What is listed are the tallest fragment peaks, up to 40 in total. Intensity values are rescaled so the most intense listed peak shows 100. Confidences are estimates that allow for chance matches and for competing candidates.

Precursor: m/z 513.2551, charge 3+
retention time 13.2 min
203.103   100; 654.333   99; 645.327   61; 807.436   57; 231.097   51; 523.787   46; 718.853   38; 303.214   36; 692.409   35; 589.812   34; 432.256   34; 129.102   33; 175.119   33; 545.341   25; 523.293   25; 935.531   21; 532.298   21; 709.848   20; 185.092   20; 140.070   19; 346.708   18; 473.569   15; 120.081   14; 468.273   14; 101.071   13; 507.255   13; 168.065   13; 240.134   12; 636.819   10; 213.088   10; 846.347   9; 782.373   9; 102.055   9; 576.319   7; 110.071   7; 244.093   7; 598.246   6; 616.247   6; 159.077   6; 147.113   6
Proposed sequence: TEEDQKDFLEKR, 0.99
Mods: none | Molecular formula: C65H104N18O25 | Monoisotopic mass: 1536.7420 Da | Error: +1.0 ppm | Explained intensity: 83% | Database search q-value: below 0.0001 | From protein: HlyD family efflux transporter periplasmic adaptor subunit (Amuc_0694, B2UPZ6) | Position in protein: 122-133 | Residues the ladder does not order: none
Annotated peaks: 101.07 is immonium Q, 102.06 is immonium E, 120.08 is immonium F, 175.12 is y1, 203.10 is a2, 213.09 is b2-H2O, 231.10 is b2, 244.09 is internal DQ, 303.21 is y2, 346.71 is y5 2+, 432.26 is y3, 468.27 is y7 2+, 507.26 is parent-H2O 3+, 523.29 is y8-H2O 2+, 523.79 is y8-NH3 2+, 532.30 is y8 2+, 545.34 is y4, 589.81 is y9 2+, 645.33 is y10-H2O 2+, 654.33 is y10 2+, 692.41 is y5, 709.85 is y11-H2O 2+, 718.85 is y11 2+, 807.44 is y6, 846.35 is b7, 935.53 is y7

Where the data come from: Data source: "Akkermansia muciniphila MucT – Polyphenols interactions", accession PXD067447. Sample organism: Akkermansia muciniphila ATCC BAA-835. Experimental condition: strain: MucT (ATCC BAA-835); material: cells; medium: basal medium; treatment: vehicle control; time: 12 h. Digestion: trypsin. Recorded with HCD fragmentation (instrument: Orbitrap Exploris 480).